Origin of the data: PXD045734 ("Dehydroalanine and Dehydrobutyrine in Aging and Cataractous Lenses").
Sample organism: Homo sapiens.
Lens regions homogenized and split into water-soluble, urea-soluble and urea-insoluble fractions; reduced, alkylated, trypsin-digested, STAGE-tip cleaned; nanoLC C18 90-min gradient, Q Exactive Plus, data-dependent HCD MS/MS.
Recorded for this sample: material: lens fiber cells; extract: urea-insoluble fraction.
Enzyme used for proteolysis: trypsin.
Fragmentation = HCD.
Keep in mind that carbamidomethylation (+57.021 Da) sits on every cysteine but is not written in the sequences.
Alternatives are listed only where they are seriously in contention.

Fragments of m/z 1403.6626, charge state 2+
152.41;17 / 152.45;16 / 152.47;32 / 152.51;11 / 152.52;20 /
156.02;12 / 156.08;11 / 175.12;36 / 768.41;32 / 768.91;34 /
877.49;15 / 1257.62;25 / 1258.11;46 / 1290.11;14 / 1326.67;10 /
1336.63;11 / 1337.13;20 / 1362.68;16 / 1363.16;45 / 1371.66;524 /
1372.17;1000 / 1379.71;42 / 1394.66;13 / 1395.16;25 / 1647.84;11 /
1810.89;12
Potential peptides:
- VESGCWM(+15.99)LYERPNYQGQQYLLR (0.60)
- other (0.40)
Precursor neutral mass: 2805.311 Da
Fragment matches:
mz,ion
175.12,y1
768.41,y12 2+
768.91,y12 2+ isotope
877.49,y7
1362.68,y11-NH3
1371.66,precursor-CH4SO 2+
1372.17,precursor-CH4SO 2+ isotope
1379.71,y11
1394.66,precursor-H2O 2+
1395.16,precursor-NH3 2+
1647.84,y13-NH3
1810.89,y14-NH3